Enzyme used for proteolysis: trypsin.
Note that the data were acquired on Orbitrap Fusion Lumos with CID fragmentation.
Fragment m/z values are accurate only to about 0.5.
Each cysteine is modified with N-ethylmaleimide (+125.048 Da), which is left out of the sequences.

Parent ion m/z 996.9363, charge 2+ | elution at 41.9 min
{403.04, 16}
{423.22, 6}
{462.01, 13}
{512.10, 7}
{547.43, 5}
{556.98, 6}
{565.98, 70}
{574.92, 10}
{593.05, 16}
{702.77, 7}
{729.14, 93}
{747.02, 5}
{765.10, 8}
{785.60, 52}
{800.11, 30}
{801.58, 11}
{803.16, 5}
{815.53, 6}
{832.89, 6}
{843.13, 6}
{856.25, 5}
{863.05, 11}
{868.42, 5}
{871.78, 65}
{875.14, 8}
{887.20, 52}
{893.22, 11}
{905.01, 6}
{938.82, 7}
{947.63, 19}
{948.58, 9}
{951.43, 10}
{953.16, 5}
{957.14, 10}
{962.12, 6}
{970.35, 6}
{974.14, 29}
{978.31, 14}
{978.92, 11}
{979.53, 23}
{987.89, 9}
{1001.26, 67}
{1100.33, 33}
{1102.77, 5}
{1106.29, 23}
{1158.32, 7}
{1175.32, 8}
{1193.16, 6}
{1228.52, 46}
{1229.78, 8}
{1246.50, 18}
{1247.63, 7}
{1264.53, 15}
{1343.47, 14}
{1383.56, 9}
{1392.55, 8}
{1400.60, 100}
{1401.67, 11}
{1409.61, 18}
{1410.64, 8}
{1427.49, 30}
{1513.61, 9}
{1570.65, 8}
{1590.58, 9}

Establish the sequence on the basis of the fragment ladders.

From precursor m/z 996.9363 and charge 2+, the neutral mass comes to 1991.858 Da.

y ladder from the C-terminus, baseline water + proton = 19.018:
y ion 403.04: +384.02 = perhaps C(+125.05) + R (order unknown)
y ion 565.98: +162.94 = Y
y ion 729.14: +163.16 = Y
y ion 800.11: +70.97 = A
y ion 887.20: +87.09 = S
y ion 1001.26: +114.06 = N
y ion 1100.33: +99.07 = V
y ion 1228.52: +128.19 = K/Q
y ion 1343.47: +114.95 = D
y ion 1400.60: +57.13 = G
y ion 1513.61: +113.01 = L/I
y ion 1570.65: +57.04 = G
Beyond the last y ion, up to the whole peptide (MH+): 422.22 = a gap, not read here

For the b series, read from the N-terminus and start from a proton (1.007):
b ion 593.05: +592.04 = a gap, not read here
b ion 765.10: +172.05 = perhaps A + T, or D + G (order unknown)
b ion 893.22: +128.12 = K/Q
b ion 1106.29: +213.07 = perhaps G + R, or N + V (order unknown)
b ion 1427.49: +321.20 = a gap, not read here
b ion 1590.58: +163.09 = Y
Mass difference, last b ion to MH+ minus H2O: 384.27 = perhaps C(+125.05) + R (order unknown)

Combined: [gap 422.22]GLGD(K/Q)VNSAYY[gap 384.02]. These steps give only the mass of each gap. Any L could be I.

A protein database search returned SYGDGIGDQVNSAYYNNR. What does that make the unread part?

422.22: SYGD, 422.144 by calculation
384.02: NNR, 384.187 by calculation
Its calculated mass is 1991.861 Da, and the precursor gives 1991.858.

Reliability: secure
Peak assignments: 1400.60: y12, 729.14: y5, 565.98: y4, 1001.26: y8, 871.78: y16^2+, 887.20: y7, 785.60: y14^2+, 1228.52: y10, 1100.33: y9, 800.11: y6, 1427.49: b14, 1106.29: b11, 1246.50: b13-H2O, 593.05: b6, 403.04: y3, 1343.47: y11, 462.01: b5-H2O, 893.22: b9, 1401.67: y12 isotope, 1590.58: b15, 1513.61: y13, 987.89: precursor-H2O^2+, 875.14: b9-H2O, 1175.32: b12-H2O, 765.10: b8, 1570.65: y14, 1247.63: b13-H2O isotope, 843.13: y15^2+, 953.16: y17^2+, 747.02: b8-H2O